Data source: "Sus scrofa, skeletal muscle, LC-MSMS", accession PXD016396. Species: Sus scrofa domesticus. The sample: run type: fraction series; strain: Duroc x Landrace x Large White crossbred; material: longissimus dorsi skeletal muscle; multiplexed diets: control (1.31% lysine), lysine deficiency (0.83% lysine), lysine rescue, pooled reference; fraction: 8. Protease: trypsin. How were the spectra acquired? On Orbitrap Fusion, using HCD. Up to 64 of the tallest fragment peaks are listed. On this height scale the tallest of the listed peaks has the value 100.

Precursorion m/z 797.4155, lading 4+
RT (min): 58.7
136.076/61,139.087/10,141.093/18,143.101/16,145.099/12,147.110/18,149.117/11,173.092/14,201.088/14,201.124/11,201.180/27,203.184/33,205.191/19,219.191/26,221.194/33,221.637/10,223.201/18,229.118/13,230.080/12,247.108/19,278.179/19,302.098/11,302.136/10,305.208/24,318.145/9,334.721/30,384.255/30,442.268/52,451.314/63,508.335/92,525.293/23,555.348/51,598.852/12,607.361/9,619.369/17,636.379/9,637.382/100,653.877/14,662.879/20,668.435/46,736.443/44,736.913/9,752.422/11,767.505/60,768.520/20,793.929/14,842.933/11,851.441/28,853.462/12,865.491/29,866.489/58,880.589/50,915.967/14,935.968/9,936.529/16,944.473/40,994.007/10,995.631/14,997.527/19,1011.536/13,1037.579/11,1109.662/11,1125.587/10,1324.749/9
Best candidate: (itraq8)-HILVIN(deam)NSQFDDEGVYTAEVEGK(itraq8), probability 65%; (itraq8)-HILVINN(deam)SQFDDEGVYTAEVEGK(itraq8), probability 35%
Same sequence; the site is what is uncertain.
Fragment ions for the leading candidate: 136.08 -> imm(Y), 173.09 -> int. TA, 201.09 -> int. AE, 201.12 -> int. IN(deam)-CO, 221.64 -> b(1)++, 229.12 -> int. IN(deam), 278.18 -> b(2)++, 302.10 -> int. DEG, 302.14 -> int. TAE, 334.72 -> b(3)++, 384.26 -> b(4)++, 442.27 -> b(1), 451.31 -> y(1), 508.34 -> y(2), 555.35 -> b(2), 598.85 -> b(8)++, 619.37 -> y(3)-H2O, 637.38 -> y(3), 653.88 -> b(9)-H2O++, 662.88 -> b(9)++, 668.44 -> b(3), 736.44 -> y(4), 767.51 -> b(4), 793.93 -> b(11)++, 842.93 -> b(12)-NH3++, 851.44 -> b(12)++, 865.49 -> y(5), 880.59 -> b(5), 915.97 -> b(13)++, 935.97 -> b(14)-NH3++, 936.53 -> y(6), 944.47 -> b(14)++, 994.01 -> b(15)++, 995.63 -> b(6), 1037.58 -> y(7), 1109.66 -> b(7), 1324.75 -> b(9)